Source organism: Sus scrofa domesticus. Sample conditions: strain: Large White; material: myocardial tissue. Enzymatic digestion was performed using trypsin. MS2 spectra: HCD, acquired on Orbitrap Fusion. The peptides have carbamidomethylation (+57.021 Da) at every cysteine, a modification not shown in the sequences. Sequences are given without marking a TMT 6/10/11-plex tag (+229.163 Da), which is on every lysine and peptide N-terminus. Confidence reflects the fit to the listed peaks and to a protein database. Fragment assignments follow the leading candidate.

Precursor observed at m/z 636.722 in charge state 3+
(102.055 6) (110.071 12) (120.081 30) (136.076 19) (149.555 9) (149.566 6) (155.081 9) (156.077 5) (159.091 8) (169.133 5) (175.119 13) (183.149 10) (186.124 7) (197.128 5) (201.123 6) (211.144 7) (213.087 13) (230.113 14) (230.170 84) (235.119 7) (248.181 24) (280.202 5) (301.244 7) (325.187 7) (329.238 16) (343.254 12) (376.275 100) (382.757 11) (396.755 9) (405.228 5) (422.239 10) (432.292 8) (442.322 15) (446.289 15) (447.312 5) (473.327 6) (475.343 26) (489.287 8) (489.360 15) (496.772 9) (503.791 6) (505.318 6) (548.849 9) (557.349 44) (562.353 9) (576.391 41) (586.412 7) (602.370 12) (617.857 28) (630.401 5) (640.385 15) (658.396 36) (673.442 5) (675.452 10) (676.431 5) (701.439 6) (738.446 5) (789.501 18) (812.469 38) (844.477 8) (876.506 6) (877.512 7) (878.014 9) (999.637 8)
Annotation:
155.081: int PG
183.149: int PI-CO
201.123: int VT
211.144: int PI
230.170: cleaved tag
301.244: a1
325.187: int PIN
329.238: b1
376.275: y1
422.239: int PPIN
442.322: b2
475.343: y2
548.849: y8++
557.349: b3
576.391: y3
630.401: a4
640.385: b4-H2O
658.396: b4
789.501: y5
812.469: b6
999.637: y7
Top candidate: VLDTPGPPINVTVK
Match probability: 0.99
Modified residues: only the fixed ones
Theoretical neutral mass: 1907.1497 Da
Cleavages seen: 10 of 13
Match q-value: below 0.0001
Order not shown by the fragments: P5-G6, P8-I9, N10-V11